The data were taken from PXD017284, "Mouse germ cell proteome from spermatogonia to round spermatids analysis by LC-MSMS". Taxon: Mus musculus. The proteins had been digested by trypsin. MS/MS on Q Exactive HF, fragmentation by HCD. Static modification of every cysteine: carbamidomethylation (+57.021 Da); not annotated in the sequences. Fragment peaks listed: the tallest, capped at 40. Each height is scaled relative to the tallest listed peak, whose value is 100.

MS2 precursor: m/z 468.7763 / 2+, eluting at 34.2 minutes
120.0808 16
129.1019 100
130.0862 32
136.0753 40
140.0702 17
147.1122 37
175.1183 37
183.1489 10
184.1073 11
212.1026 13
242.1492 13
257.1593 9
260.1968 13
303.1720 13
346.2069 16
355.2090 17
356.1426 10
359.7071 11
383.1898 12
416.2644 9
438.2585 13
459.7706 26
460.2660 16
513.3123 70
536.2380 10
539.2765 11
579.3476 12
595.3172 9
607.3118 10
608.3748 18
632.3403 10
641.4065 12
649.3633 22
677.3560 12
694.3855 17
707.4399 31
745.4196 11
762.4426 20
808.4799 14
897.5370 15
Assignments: 147.1122: y1+, 260.1968: y2+, 579.3476: y5+, 707.4399: y6+, 808.4799: y7+, 677.3560: b6+, 129.1019: y1-H2O+, 130.0862: y1-NH3+, 212.1026: b2-H2O+, 649.3633: a6+, 459.7706: prec-H2O++, 460.2660: prec-NH3++, 120.0808: F immonium
Proposed sequence: QTKATFLK
Probability correct: 99%
Modifications: none
Formula: C43H73N11O12
Calculated monoisotopic mass: 935.5440 Da
Explained intensity: 43%
Cleavages seen: 5 of 7
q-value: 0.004
Peptide ends: one end was not made by the enzyme
Order not fixed by the main ion series: A4-F6